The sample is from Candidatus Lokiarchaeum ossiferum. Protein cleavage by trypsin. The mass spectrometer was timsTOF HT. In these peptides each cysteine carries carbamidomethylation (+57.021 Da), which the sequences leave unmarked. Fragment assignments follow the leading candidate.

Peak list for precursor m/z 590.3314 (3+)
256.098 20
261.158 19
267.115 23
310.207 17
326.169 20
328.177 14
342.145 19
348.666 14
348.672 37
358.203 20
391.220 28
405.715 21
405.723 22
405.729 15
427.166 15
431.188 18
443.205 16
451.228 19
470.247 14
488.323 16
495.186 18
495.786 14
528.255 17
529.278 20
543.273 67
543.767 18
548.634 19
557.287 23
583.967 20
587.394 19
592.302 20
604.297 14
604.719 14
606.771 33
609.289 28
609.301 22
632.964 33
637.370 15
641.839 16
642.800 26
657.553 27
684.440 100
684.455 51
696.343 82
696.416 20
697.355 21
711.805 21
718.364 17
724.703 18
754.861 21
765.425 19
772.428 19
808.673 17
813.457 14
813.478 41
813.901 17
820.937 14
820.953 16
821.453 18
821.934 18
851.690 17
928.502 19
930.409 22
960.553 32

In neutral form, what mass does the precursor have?
Result 1767.972 Da; calc: (m/z − 1.00728) × 3.

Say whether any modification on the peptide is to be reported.
Modifications to report: none.

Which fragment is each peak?
- y4, 488.323
- y5 +V, 587.394
- y6 +P, 684.440
- y7 +E, 813.478
- y8 +F, 960.553
- y13^2, 772.428
- y14^2 +P, 820.937
- b6, 696.343
- b6^2, 348.672
- b9^2 +IFE, 543.273
- y3-17, 358.203
- b8-17^2, 470.247
- int EPV, 326.169

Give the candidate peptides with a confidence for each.
KPEFGHIFEPVLLSR - very high

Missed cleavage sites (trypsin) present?
No.

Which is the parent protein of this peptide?
PhzF family phenazine biosynthesis protein (NEF87_003860, A0ABY6HVL9), residues 139 to 153.

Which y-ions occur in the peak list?
y4, y5, y6, y7, y8, y13 and y14.

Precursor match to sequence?
theoretical_mz=590.3297; error=+2.9 ppm.